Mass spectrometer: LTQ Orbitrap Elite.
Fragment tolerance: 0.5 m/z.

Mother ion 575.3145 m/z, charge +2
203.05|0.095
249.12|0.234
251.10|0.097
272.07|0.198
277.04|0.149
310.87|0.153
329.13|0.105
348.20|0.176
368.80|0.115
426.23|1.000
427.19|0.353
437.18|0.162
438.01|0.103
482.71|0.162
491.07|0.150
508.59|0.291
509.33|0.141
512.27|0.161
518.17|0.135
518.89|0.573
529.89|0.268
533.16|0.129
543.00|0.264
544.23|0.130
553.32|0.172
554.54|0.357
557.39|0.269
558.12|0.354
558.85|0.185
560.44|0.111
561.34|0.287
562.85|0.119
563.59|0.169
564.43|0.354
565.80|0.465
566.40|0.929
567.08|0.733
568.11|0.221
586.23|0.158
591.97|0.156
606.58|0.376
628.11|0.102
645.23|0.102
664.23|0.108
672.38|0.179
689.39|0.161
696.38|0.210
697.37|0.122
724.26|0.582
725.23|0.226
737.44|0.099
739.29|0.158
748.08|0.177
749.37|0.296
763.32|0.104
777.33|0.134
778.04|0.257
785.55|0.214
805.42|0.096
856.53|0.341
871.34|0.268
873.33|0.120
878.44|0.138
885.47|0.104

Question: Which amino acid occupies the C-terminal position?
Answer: Arginine (R).

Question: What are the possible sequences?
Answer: LYALC(+57.02)TRPR, probability 98%

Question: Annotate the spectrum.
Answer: y(2) 272.07, y(5) 689.39, y(7) 873.33, y(8)^2 518.89, b(2) 277.04, b(3) 348.20, b(7) 878.44, a(2) 249.12, prec-H2O^2 566.40

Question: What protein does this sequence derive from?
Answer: Metal transporter CNNM4 (Cnnm4, Q69ZF7), residues 144 to 152.

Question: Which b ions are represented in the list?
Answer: b2, b3 and b7.